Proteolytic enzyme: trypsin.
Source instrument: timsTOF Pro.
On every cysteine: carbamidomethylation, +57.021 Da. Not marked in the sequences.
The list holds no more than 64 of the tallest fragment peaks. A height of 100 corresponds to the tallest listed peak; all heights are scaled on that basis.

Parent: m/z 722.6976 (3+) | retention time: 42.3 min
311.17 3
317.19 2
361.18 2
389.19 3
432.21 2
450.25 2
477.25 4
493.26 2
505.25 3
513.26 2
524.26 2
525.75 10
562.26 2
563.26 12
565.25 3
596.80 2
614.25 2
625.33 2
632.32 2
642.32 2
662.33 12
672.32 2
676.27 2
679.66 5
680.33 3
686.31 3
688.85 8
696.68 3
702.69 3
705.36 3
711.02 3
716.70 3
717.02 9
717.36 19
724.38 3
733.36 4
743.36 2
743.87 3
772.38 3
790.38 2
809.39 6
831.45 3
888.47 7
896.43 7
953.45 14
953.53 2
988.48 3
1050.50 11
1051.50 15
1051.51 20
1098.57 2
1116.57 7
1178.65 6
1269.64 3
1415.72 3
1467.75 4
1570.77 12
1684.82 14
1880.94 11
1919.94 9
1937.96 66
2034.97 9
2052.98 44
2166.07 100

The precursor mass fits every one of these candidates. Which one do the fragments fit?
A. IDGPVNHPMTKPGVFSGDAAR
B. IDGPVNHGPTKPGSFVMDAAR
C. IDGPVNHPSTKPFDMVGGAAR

It's B: IDGPVNHGPTKPGSFVMDAAR. How many b and y ions does each candidate match? 9 for A, 20 for B and 9 for C.

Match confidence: high, 99%
What each peak is: 311.17 -> internal PVN | 317.19 -> y3 | 432.21 -> y4 | 505.25 -> internal PVNHG | 525.75 -> y10^2+ | 563.26 -> y5 | 662.33 -> y6 | 688.85 -> y13^2+ | 705.36 -> a7 | 716.70 -> precursor-H2O^3+ | 717.02 -> precursor-NH3^3+ | 717.36 -> y14^2+ | 733.36 -> b7 | 743.87 -> b15-H2O^2+ | 772.38 -> b8-H2O | 790.38 -> b8 | 809.39 -> y7 | 896.43 -> y8 | 953.45 -> y9 | 988.48 -> b10 | 1050.50 -> y10 | 1098.57 -> b11-H2O | 1116.57 -> b11 | 1415.72 -> y14-H2O | 1570.77 -> y15 | 1684.82 -> y16 | 1880.94 -> y18 | 1919.94 -> y19-H2O | 1937.96 -> y19 | 2034.97 -> y20-H2O | 2052.98 -> y20 | 2166.07 -> precursor